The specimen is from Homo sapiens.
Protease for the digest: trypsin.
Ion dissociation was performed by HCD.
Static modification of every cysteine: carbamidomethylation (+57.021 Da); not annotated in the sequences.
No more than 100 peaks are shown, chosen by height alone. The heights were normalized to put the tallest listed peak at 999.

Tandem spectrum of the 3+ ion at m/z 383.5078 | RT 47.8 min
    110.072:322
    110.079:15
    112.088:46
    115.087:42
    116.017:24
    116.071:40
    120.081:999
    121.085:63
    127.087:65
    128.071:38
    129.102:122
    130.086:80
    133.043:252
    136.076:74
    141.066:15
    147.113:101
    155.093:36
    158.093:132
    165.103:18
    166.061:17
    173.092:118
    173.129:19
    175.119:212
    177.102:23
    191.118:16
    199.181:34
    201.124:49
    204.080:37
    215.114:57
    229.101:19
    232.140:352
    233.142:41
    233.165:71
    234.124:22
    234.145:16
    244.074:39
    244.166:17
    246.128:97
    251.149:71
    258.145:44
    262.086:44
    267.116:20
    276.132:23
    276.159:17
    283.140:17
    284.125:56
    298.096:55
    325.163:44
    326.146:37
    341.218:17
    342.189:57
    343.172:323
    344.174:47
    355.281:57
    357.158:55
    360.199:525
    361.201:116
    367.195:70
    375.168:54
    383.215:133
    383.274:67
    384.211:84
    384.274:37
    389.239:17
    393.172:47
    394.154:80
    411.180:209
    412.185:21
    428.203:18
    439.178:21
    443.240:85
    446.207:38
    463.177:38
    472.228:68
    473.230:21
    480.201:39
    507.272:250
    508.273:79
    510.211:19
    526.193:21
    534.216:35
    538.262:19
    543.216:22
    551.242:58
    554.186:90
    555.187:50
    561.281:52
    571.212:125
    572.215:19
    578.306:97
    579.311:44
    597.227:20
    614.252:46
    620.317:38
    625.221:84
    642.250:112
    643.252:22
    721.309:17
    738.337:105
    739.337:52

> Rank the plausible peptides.
CLHCAFQGR 0.99

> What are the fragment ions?
175.119 (y(1)); 232.140 (y(2)); 360.199 (y(3)); 507.272 (y(4)); 578.306 (y(5)); 738.337 (y(6)); 411.180 (b(3)); 571.212 (b(4)); 642.250 (b(5)); 158.093 (y(1)-17); 215.114 (y(2)-17); 342.189 (y(3)-18); 343.172 (y(3)-17); 561.281 (y(5)-17); 721.309 (y(6)-17); 393.172 (b(3)-18); 133.043 (a(1)); 246.128 (a(2)); 543.216 (a(4)); 614.252 (a(5)); 251.149 (internal LH); 276.132 (internal FQ); 298.096 (internal HC); 110.072 (immonium H); 112.088 (immonium R-17); 120.081 (immonium F); 121.085 (immonium F+i); 233.142 (y(2)+i); 234.145 (y(2)+2i); 344.174 (y(3)-17+i); 361.201 (y(3)+i); 412.185 (b(3)+i); 508.273 (y(4)+i); 572.215 (b(4)+i); 579.311 (y(5)+i); 643.252 (b(5)+i); 739.337 (y(6)+i)

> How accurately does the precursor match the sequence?
Using the theoretical m/z of 383.5078, one obtains an error of 0.0 ppm.

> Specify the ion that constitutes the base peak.
m/z 120.081 = immonium F; the immonium ion of phenylalanine.